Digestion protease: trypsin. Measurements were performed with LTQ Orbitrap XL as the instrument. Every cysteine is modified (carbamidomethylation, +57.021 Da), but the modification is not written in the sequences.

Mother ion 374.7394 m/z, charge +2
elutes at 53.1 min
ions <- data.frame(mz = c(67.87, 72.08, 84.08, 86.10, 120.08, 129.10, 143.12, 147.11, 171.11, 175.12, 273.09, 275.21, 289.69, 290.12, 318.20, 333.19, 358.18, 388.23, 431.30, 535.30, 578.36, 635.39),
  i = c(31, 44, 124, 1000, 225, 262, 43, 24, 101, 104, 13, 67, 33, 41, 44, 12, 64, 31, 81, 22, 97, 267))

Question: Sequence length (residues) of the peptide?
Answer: 7 residues long.

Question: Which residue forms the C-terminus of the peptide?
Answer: K (lysine).

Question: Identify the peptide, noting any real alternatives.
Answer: LGFGVKK
Conf.: 99%

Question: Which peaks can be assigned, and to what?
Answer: 72.08 (imm V); 84.08 (imm K-17); 86.10 (imm L/I); 120.08 (imm F); 129.10 (y(1)-18); 143.12 (a(2)); 147.11 (y(1)); 171.11 (b(2)); 275.21 (y(2)); 289.69 (y(5)^2); 318.20 (y(6)^2); 431.30 (y(4)); 578.36 (y(5)); 635.39 (y(6))

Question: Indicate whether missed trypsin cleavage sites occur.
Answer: After K6; 1 in total.

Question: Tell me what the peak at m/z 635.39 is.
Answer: It is y(6) at m/z 635.39: the last 6 residues (GFGVKK), charge 1+.